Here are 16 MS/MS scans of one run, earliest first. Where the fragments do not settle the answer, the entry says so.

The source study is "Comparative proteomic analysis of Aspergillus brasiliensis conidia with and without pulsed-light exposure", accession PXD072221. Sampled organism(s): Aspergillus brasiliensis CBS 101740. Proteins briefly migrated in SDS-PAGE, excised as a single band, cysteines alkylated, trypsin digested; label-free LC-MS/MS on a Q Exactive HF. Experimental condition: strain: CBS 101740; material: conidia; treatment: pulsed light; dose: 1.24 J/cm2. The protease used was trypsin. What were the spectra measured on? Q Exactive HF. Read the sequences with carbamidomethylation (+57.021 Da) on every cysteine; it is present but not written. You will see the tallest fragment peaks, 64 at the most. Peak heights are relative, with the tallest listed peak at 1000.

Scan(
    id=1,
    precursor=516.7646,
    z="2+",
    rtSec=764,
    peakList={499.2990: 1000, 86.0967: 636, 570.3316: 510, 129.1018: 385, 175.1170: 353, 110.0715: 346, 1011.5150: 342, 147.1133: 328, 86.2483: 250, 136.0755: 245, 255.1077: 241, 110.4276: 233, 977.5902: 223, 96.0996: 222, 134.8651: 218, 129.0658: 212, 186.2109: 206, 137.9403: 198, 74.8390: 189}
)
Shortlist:
  AGGNYAPVQR - probable
Chemical formula: C44H69N15O14
Calculated monoisotopic mass: 1031.5148 Da
Bond coverage: 4 of 9
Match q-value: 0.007
Protein: Branched-chain amino acid aminotransferase (ASPBRDRAFT_40060, A0A1L9USV1)
Species: Aspergillus brasiliensis
Assigned peaks: 175.12 [y1+], 499.30 [y4+], 570.33 [y5+], 129.07 [b2+], 136.08 [imm(Y)]

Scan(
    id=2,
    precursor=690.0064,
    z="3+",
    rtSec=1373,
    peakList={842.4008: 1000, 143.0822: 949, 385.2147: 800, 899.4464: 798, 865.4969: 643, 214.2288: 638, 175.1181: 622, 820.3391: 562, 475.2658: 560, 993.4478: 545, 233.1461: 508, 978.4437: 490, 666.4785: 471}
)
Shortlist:
  AAELAGRPVPASQDDDGAATR - probable
Chemical formula: C84H138N28O33
Calculated monoisotopic mass: 2066.9981 Da
Bond coverage: 6 of 20
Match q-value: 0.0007
Protein: Actin cytoskeleton-regulatory complex protein PAN1 (ASPBRDRAFT_59463, A0A1L9U4R9)
Species: Aspergillus brasiliensis
Assigned peaks: 175.12 [y1+], 475.27 [y5+], 820.34 [y8+], 842.40 [y17++], 143.08 [b2+], 385.21 [b4+], 865.50 [b9+]

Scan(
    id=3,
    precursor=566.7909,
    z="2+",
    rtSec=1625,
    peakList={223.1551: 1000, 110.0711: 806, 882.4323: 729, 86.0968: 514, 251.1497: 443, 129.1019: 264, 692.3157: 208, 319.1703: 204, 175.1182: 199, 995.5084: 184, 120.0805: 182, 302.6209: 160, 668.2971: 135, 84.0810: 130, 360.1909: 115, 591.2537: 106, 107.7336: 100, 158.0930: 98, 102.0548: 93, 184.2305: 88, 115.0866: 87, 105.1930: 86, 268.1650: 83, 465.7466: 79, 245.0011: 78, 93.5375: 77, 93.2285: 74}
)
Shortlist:
  HITIFSDSGR - confident
Chemical formula: C49H77N15O16
Calculated monoisotopic mass: 1131.5673 Da
Bond coverage: 5 of 9
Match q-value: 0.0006
Protein: Proteasome subunit alpha type (ASPBRDRAFT_51778, A0A1L9UWU6)
Species: Aspergillus brasiliensis
Assigned peaks: 175.12 [y1+], 319.17 [y3+], 668.30 [y6+], 882.43 [y8+], 995.51 [y9+], 251.15 [b2+], 158.09 [y1-NH3+], 223.16 [a2+], 86.10 [imm(L/I)], 110.07 [imm(H)], 120.08 [imm(F)]

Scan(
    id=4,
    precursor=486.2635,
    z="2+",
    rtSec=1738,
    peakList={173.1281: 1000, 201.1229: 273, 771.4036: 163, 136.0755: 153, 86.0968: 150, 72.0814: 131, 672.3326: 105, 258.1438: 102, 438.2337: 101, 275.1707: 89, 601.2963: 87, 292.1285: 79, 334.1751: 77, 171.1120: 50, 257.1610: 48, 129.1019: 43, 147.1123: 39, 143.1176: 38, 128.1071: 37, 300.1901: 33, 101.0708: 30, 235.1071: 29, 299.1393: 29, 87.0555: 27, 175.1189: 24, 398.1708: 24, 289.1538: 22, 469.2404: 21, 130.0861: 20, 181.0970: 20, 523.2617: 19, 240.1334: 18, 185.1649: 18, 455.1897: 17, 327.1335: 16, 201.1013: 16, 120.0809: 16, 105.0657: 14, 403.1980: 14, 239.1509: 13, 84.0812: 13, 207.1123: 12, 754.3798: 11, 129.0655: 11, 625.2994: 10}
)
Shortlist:
  SIVAYYQK - confident
Chemical formula: C46H70N10O13
Calculated monoisotopic mass: 970.5124 Da
Bond coverage: 6 of 7
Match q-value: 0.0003
Protein: 40S ribosomal protein S16 (ASPBRDRAFT_144840, A0A1L9UX61)
Species: Aspergillus brasiliensis
Assigned peaks: 147.11 [y1+], 275.17 [y2+], 438.23 [y3+], 601.30 [y4+], 672.33 [y5+], 771.40 [y6+], 201.12 [b2+], 300.19 [b3+], 129.10 [y1-H2O+], 130.09 [y1-NH3+], 257.16 [y2-H2O+], 258.14 [y2-NH3+], 754.38 [y6-NH3+], 173.13 [a2+], 143.12 [VA-CO internal], 171.11 [VA internal], 207.11 [AY-CO internal], 235.11 [AY internal], 292.13 [YQ internal], 299.14 [YY-CO internal], 327.13 [YY internal], 334.18 [VAY internal], 398.17 [AYY internal], 455.19 [YYQ internal], 72.08 [imm(V)], 84.08 [imm(K-NH3)], 86.10 [imm(L/I)], 101.07 [imm(Q)], 136.08 [imm(Y)]

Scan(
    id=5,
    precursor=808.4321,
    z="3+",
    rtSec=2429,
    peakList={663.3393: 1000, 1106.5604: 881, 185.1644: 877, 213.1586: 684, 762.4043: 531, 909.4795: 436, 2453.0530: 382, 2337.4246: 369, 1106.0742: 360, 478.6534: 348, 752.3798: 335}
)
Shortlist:
  VIATLSEKVDNKDTFVGSTVSGR - possible
Assigned peaks: 663.34 [y7+], 762.40 [y8+], 909.48 [y9+], 1106.07 [y21++], 213.16 [b2+], 185.16 [a2+]

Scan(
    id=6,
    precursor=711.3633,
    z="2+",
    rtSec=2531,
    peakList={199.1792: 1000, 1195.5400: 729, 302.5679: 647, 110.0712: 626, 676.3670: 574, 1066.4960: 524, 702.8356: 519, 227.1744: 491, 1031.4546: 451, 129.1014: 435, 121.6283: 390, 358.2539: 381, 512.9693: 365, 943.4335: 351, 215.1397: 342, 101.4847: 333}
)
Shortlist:
  ILEEFEQVTGEK - possible
Assigned peaks: 1066.50 [y9+], 1195.54 [y10+], 227.17 [b2+], 129.10 [y1-H2O+], 199.18 [a2+], 702.84 [p-NH3++]

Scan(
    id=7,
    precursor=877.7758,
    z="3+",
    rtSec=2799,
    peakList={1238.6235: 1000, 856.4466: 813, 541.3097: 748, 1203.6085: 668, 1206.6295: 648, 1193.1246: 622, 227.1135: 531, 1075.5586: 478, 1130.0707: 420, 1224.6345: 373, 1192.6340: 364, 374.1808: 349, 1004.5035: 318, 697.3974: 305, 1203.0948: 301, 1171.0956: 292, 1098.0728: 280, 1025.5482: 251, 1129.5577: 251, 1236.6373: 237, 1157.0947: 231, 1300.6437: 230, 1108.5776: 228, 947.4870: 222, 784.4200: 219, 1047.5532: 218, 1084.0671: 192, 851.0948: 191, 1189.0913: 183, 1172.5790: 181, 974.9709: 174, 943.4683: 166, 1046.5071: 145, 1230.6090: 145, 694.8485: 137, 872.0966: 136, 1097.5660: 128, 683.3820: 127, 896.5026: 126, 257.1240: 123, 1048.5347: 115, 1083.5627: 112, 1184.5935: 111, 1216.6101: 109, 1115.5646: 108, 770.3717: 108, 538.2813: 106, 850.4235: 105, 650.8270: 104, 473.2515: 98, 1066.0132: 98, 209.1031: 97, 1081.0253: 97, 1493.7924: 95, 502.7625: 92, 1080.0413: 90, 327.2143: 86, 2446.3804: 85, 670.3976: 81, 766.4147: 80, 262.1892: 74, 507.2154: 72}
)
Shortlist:
  GLRVDGVSYGAQQGAM(+15.99)EGRPIVFAH - confident
Chemical formula: C114H179N35O35S
Calculated monoisotopic mass: 2630.3024 Da
Bond coverage: 18 of 24
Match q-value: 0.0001
Protein: LTD domain-containing protein (ASPBRDRAFT_61553, A0A1L9V2F2)
Species: Aspergillus brasiliensis
Assigned peaks: 227.11 [y2+], 374.18 [y3+], 473.25 [y4+], 683.38 [y6+], 896.50 [y8+], 1025.55 [y9+], 1172.58 [y10+], 1300.64 [y12+], 650.83 [y12++], 327.21 [b3+], 541.31 [b5+], 697.40 [b7+], 784.42 [b8+], 947.49 [b9+], 1004.50 [b10+], 502.76 [b10++], 1075.56 [b11+], 538.28 [b11++], 1203.61 [b12+], 694.85 [b14++], 974.97 [b19++], 1080.04 [b21++], 1129.56 [b22++], 1203.09 [b23++], 1238.62 [b24++], 209.10 [y2-H2O+], 1236.64 [y12-CH4SO+], 770.37 [y14-NH3++], 766.41 [b8-H2O+], 1047.55 [a11+], 872.10 [p-NH3+++], 257.12 [QQ internal]

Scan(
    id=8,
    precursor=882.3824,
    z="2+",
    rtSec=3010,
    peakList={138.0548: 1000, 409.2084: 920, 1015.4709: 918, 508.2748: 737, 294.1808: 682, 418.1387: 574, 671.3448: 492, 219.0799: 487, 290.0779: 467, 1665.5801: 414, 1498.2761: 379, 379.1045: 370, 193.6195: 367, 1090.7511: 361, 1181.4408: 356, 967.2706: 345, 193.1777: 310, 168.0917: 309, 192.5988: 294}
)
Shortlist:
  AM(+15.99)CEQLGSEAYVDFK - confident
Chemical formula: C75H114N18O27S2
Calculated monoisotopic mass: 1762.7542 Da
Bond coverage: 7 of 14
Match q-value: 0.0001
Protein: alcohol dehydrogenase (ASPBRDRAFT_58052, A0A1L9UAX2)
Species: Aspergillus brasiliensis
Assigned peaks: 294.18 [y2+], 409.21 [y3+], 508.27 [y4+], 671.34 [y5+], 1015.47 [y9+], 219.08 [b2+], 379.10 [b3+], 290.08 [CE internal], 418.14 [CEQ internal]

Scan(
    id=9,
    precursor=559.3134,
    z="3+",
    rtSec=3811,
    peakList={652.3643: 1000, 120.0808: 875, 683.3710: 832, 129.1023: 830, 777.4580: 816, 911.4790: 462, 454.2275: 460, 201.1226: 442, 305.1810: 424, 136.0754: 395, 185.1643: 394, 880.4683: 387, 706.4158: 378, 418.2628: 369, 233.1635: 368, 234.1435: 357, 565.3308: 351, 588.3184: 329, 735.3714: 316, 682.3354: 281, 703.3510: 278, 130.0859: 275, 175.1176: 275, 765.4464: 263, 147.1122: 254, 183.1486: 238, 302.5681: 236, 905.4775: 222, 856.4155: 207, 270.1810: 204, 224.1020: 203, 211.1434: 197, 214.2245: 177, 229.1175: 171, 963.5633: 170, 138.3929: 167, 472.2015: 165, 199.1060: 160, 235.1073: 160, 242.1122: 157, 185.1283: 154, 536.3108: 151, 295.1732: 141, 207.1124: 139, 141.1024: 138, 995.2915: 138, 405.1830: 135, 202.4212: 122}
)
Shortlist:
  KTPIAGDIDLSFIASK - confident
Chemical formula: C76H126N18O24
Calculated monoisotopic mass: 1674.9192 Da
Bond coverage: 9 of 15
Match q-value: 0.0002
Protein: Cell division control protein 48 (ASPBRDRAFT_59151, A0A1L9U660)
Species: Aspergillus brasiliensis
Assigned peaks: 147.11 [y1+], 234.14 [y2+], 305.18 [y3+], 418.26 [y4+], 565.33 [y5+], 652.36 [y6+], 765.45 [y7+], 880.47 [y8+], 683.37 [b7+], 911.48 [b9+], 129.10 [y1-H2O+], 130.09 [y1-NH3+], 201.12 [y4-NH3++], 183.15 [PI-CO internal], 185.13 [IA internal], 199.11 [TP internal], 207.11 [SF-CO internal], 211.14 [PI internal], 229.12 [DI internal], 235.11 [SF internal], 454.23 [PIAGD internal], 120.08 [imm(F)]

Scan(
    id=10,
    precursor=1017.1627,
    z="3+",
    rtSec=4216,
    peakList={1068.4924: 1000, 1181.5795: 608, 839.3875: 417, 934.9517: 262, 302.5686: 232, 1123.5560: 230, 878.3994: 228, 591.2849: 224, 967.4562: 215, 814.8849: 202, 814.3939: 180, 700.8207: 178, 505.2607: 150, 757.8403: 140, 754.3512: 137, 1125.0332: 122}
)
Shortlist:
  AGLPGADHLYQQQFDNLITQGNYSEAAK - probable
Chemical formula: C134H201N37O45
Calculated monoisotopic mass: 3048.4577 Da
Bond coverage: 7 of 27
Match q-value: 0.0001
Protein: Clathrin heavy chain (ASPBRDRAFT_75887, A0A1L9UI58)
Species: Aspergillus brasiliensis
Assigned peaks: 505.26 [y5+], 839.39 [y8+], 967.46 [y9+], 1068.49 [y10+], 1181.58 [y11+], 591.28 [y11++], 1123.56 [b11+], 878.40 [b16++], 934.95 [b17++]

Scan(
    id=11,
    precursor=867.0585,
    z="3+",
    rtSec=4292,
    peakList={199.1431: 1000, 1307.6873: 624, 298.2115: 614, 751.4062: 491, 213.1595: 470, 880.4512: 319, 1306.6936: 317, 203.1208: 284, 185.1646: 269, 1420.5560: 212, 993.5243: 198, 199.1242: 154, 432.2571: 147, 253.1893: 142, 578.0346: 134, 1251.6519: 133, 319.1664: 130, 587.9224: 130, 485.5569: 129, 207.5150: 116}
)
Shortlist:
  VMEM(+15.99)LSEHTCEGWLEGYVLSGR - possible
  VM(+15.99)EMLSEHTCEGWLEGYVLSGR - unlikely
The fragments leave the site open.
Protein: Xylulose 5-phosphate/Fructose 6-phosphate phosphoketolase N-terminal domain-containing protein (ASPBRDRAFT_137379, A0A1L9U589)
Species: Aspergillus brasiliensis
Assigned peaks for the first candidate: 319.17 [y3+], 432.26 [y4+], 751.41 [y7+], 880.45 [y8+], 993.52 [y9+], 1420.56 [b12+], 203.12 [a2+]

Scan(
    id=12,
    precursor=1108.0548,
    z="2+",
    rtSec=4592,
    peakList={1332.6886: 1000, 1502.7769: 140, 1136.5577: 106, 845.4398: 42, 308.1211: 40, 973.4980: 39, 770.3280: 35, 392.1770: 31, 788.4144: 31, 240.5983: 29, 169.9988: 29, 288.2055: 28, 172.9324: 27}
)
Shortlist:
  AYLDSYGIPVYQGSGINELR - probable
Chemical formula: C100H151N25O32
Calculated monoisotopic mass: 2214.0957 Da
Bond coverage: 8 of 19
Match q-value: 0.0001
Protein: Stress response protein ish1 (ASPBRDRAFT_125142, A0A1L9UJN0)
Species: Aspergillus brasiliensis
Assigned peaks: 288.21 [y2+], 788.41 [y7+], 845.44 [y8+], 973.50 [y9+], 1136.56 [y10+], 1332.69 [y12+], 1502.78 [y14+], 770.33 [b7+], 308.12 [SYG internal], 392.18 [YLD internal]

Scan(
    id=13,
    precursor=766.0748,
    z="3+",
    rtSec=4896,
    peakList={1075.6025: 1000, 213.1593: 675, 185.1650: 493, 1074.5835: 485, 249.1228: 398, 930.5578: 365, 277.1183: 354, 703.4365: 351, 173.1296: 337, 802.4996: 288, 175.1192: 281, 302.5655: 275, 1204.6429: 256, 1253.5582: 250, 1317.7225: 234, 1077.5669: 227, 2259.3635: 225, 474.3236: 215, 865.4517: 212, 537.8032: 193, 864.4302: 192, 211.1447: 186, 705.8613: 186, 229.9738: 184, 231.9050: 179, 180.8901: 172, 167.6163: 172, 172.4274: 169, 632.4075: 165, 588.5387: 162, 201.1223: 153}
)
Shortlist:
  FEFEDKEALSGIQVASALLTK - probable
Chemical formula: C104H166N24O34
Calculated monoisotopic mass: 2295.1998 Da
Bond coverage: 7 of 20
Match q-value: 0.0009
Protein: NADH-cytochrome b5 reductase (ASPBRDRAFT_63630, A0A1L9UTK1)
Species: Aspergillus brasiliensis
Assigned peaks: 474.32 [y4+], 632.41 [y6+], 703.44 [y7+], 802.50 [y8+], 930.56 [y9+], 277.12 [b2+], 1253.56 [b11+], 249.12 [a2+]

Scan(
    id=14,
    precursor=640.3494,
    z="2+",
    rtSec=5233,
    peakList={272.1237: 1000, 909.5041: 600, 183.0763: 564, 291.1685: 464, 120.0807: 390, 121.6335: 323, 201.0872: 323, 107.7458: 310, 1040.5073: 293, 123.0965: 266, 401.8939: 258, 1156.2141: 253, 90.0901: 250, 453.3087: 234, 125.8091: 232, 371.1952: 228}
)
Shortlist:
  (+42.01)-SAAVASLFSLSGK - probable
Chemical formula: C57H94N14O19
Calculated monoisotopic mass: 1278.6820 Da
Bond coverage: 4 of 12
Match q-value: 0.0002
Protein: 2-deoxy-D-gluconate 3-dehydrogenase (ASPBRDRAFT_193068, A0A1L9URJ3)
Species: Aspergillus brasiliensis
Assigned peaks: 291.17 [y3+], 909.50 [y9+], 201.09 [b2+], 272.12 [b3+], 371.20 [b4+], 183.08 [b2-H2O+], 120.08 [imm(F)]

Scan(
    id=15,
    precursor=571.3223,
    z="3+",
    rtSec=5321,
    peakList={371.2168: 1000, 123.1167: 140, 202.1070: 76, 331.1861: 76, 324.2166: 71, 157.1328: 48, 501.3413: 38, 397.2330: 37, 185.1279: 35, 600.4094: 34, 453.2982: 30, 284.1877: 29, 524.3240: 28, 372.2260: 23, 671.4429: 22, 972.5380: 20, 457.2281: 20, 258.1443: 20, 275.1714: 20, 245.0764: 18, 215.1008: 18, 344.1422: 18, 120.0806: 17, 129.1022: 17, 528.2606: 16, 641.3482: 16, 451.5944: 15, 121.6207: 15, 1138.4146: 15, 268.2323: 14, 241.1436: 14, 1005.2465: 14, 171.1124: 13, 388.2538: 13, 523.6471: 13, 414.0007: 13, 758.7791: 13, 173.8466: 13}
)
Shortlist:
  AIVDELVDDAAVLLQK - probable
Chemical formula: C76H130N18O26
Calculated monoisotopic mass: 1710.9404 Da
Bond coverage: 9 of 15
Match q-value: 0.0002
Protein: Uncharacterized protein (ASPBRDRAFT_43196, A0A1L9UJI3)
Species: Aspergillus brasiliensis
Assigned peaks: 275.17 [y2+], 388.25 [y3+], 501.34 [y4+], 600.41 [y5+], 671.44 [y6+], 972.54 [y9+], 185.13 [b2+], 528.26 [b5+], 641.35 [b6+], 129.10 [y1-H2O+], 258.14 [y2-NH3+], 157.13 [a2+]

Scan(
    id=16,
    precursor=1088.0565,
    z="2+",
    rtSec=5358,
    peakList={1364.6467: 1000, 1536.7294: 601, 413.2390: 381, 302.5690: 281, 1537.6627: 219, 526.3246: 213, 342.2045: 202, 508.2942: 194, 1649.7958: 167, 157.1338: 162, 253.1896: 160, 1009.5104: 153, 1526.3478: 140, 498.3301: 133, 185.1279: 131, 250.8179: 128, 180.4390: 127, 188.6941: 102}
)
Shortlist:
  AILDLIGDPEELWSDYGIR - probable
Chemical formula: C99H151N23O32
Calculated monoisotopic mass: 2174.0895 Da
Bond coverage: 6 of 18
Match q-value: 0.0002
Protein: Mannosyl-oligosaccharide glucosidase (ASPBRDRAFT_131651, A0A1L9UC48)
Species: Aspergillus brasiliensis
Assigned peaks: 508.29 [y4+], 1009.51 [y8+], 1364.65 [y11+], 1649.80 [y14+], 185.13 [b2+], 413.24 [b4+], 526.32 [b5+], 157.13 [a2+], 498.33 [a5+], 342.20 [ILD internal]